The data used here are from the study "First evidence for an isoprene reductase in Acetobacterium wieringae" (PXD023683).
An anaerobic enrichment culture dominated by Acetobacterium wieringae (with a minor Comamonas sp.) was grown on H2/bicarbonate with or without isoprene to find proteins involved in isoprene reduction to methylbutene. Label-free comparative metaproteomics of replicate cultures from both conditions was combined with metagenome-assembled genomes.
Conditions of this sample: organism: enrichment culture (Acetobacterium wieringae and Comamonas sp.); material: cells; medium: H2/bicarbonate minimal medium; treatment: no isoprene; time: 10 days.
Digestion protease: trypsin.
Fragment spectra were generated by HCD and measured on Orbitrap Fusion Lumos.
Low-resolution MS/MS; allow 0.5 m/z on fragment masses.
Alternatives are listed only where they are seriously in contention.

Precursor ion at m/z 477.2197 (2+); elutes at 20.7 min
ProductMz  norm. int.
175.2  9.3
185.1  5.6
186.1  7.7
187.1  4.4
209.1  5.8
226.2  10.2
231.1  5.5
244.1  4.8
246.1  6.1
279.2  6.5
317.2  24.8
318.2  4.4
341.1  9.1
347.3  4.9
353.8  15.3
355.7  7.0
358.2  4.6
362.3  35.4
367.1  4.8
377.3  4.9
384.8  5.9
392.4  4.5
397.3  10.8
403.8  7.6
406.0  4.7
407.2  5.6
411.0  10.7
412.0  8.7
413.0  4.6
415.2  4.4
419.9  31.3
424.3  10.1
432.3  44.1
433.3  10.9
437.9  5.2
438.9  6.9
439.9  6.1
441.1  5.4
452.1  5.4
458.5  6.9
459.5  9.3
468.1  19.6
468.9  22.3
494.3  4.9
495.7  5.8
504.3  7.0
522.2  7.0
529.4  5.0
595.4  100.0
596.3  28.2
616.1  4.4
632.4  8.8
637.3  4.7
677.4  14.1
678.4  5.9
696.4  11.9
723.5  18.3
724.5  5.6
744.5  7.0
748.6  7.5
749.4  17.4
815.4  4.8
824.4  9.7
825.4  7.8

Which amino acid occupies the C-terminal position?
R (arginine).

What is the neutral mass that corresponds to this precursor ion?
952.425 Da, where the mass equals 2 times (m/z − 1.00728).

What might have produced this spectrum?
DDKYDAAR [almost certain, 99%]

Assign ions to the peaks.
175.2 is y1, 317.2 is y3, 432.3 is y4, 595.4 is y5, 723.5 is y6, 362.3 is y6^2+, 419.9 is y7^2+, 231.1 is b2, 637.3 is b5, 415.2 is y4-NH3, 411.0 is y7-H2O^2+, 341.1 is b3-H2O, 504.3 is b4-H2O, 494.3 is a4, 468.1 is precursor-H2O^2+, 433.3 is y4 isotope, 596.3 is y5 isotope, 724.5 is y6 isotope

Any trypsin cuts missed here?
1; cleavage was missed after K3.

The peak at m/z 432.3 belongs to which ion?
At m/z 432.3 the ion is y4, which denotes the last 4 residues (DAAR), charge 1+.

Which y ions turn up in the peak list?
y1, y3, y4, y5, y6 and y7.

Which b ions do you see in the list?
b2 and b5.